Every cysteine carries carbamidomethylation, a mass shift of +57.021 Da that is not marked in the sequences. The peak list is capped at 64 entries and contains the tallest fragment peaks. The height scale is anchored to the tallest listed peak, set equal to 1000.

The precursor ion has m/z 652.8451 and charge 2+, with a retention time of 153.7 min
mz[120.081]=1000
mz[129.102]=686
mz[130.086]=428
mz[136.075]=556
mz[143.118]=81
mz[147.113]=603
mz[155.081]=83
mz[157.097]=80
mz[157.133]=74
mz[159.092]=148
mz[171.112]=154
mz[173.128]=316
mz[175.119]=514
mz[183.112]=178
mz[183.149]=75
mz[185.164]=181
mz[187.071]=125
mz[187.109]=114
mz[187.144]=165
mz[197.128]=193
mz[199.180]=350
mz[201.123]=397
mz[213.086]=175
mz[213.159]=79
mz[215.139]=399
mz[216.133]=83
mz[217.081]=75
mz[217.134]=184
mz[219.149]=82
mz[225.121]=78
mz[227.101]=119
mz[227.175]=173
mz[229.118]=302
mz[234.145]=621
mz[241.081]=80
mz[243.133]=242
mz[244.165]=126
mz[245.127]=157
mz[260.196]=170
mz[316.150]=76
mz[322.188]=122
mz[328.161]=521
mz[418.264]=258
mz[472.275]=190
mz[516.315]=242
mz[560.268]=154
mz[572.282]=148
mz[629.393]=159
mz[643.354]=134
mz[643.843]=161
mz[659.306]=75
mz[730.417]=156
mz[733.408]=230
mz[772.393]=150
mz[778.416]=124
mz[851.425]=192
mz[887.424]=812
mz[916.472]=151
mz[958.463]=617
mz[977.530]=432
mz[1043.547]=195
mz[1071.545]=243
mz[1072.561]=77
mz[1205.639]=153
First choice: [Acetyl]-GIDPFSLDALSK
Confidence: probable, 90%
Share of listed intensity explained: 45% | Bonds covered: 9 of 11 | Protein match: T-complex protein 1 subunit zeta (CCT6A, P40227) | Protein positions: 296-307 | Observed mass: 1303.676 Da
Annotated peaks: {"y1": 147.113, "y2": 234.145, "y4": 418.264, "y7": 733.408, "y9": 977.530, "y11": 1205.639, "b5": 572.282, "b6": 659.306, "b7": 772.393, "b8": 887.424, "b9": 958.463, "b10": 1071.545, "y1-H2O": 129.102, "y1-NH3": 130.086, "y2-H2O": 216.133, "a10": 1043.547, "prec-H2O²⁺": 643.843, "int. SLD": 316.150, "Imm-F": 120.081}

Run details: Derived from Homo sapiens. Sample details: run type: fraction series; strain: HEK293; material: cells; dose: 250 µg peptide; fraction: 02. The proteins had been digested by trypsin. Precursors were fragmented using HCD.